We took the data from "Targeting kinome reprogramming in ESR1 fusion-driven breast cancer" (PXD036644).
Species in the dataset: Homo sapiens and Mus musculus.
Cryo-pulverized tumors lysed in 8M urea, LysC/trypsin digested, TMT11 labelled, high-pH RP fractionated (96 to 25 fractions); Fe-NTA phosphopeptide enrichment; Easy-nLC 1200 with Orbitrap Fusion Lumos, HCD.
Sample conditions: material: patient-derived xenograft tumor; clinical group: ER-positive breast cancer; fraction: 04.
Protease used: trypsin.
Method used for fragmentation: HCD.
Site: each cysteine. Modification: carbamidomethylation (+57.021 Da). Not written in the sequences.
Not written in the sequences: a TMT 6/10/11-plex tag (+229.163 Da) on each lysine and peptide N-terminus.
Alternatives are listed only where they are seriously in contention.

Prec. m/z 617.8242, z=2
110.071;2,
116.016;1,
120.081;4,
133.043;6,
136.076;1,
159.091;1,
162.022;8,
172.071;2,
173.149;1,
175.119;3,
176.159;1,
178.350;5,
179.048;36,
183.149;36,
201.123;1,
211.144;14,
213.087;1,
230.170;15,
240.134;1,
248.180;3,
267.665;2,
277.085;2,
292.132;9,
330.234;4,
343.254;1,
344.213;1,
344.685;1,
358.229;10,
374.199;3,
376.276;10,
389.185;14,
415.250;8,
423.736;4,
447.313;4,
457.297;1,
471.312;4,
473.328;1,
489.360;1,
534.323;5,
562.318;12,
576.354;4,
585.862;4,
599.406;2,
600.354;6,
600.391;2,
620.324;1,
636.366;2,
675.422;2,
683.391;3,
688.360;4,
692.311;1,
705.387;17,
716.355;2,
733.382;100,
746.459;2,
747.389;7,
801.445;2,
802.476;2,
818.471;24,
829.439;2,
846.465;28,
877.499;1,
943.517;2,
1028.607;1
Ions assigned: [(120.081, "imm F"), (133.043, "imm C(cam)"), (172.071, "internal GN"), (179.048, "y1+"), (183.149, "internal LP-CO"), (211.144, "internal LP"), (230.170, "cleaved tag"), (292.132, "y2+"), (330.234, "a1+"), (358.229, "b1+"), (389.185, "y3+"), (415.250, "b2+"), (534.323, "a3+"), (562.318, "b3+"), (705.387, "a5+"), (716.355, "b5-NH3+"), (733.382, "b5+"), (818.471, "a6+"), (829.439, "b6-NH3+"), (846.465, "b6+"), (943.517, "b7+")]
Matches:
#1 QGFGNLPIC (high, 99%)
Chemical formula: C52[13C]4H88N13[15N]O15S; Explained intensity: 75%; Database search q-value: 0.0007; Neutral mass: 1233.634 Da; Termini: one end was not made by the enzyme; Order not fixed by the main ion series: G4-N5